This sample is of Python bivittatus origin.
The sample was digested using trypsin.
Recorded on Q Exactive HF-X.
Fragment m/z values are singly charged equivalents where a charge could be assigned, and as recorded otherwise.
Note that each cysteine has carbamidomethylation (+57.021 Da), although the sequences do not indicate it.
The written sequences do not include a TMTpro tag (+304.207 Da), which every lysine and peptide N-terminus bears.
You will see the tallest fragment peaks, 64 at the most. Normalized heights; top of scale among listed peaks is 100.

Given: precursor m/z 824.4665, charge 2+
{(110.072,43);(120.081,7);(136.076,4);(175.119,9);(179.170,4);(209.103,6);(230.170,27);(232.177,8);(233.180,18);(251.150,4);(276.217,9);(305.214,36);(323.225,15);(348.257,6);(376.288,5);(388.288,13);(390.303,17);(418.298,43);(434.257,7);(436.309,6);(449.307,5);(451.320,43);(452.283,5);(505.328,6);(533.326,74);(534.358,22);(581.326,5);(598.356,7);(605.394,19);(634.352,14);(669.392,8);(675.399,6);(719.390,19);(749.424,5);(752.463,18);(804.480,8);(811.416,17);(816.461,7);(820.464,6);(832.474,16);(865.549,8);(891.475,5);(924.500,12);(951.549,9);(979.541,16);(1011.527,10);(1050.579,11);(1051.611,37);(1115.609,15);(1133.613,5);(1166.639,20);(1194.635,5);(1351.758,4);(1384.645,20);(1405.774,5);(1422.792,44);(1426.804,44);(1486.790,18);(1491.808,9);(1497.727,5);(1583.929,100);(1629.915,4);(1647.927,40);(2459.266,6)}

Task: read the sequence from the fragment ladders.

From precursor m/z 824.4665 and charge 2+, the neutral mass comes to 1646.918 Da.

The y ladder begins at 19.018 (water plus a proton) and is read from the C-terminus:
y1 451.320: +432.302 = K(+304.21)
y2 598.356: +147.036 = M(+15.99)
y3 669.392: +71.036 = A
y4 816.461: +147.069 = F
y? 1115.609: +299.148 = a gap consistent with L/I + W
Subtracting the last y ion from MH+: 532.32 = a gap consistent with D + L/I, or E + V, or M + P, after taking off the terminal +304.21

b ions read from the N-terminal end; the starting point is a proton (1.007):
b1 418.298: +417.291 = L/I with the terminal +304.21
b2 533.326: +115.028 = tentatively D
b? 719.390: +186.064 = a gap consistent with W, or A + D, or E + G
b? 832.474: +113.084 = L/I
b? 979.541: +147.067 = F
b? 1050.579: +71.038 = A
End of the b ladder to MH+ - H2O: 579.34 = a gap consistent with K(+304.21) + M(+15.99)

Reading, N- to C-terminus: L<115.028><186.064>LFAM(ox)K (unresolved stretches are given as masses). Each L may be isoleucine.

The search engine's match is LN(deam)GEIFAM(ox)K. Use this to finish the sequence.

115.028 Da is N(deam), whose residues add up to 115.027.
186.064 Da is GE, whose residues add up to 186.064.
Calculated mass 1646.920 Da; observed 1646.918 Da.

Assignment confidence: 0.99
Fragment annotation: 120.081 F immonium, 305.214 cleaved tag, 390.303 a1, 418.298 b1, 451.320 y1, 505.328 a2, 533.326 b2, 534.358 y2-64, 581.326 y2-17, 598.356 y2, 605.394 y3-64, 669.392 y3, 719.390 b4, 752.463 y4-64, 804.480 a5, 816.461 y4, 832.474 b5, 865.549 y5-64, 951.549 a6, 979.541 b6, 1050.579 b7, 1051.611 y7-64, 1115.609 y7, 1133.613 b8-64, 1166.639 y8-64, 1647.927 prec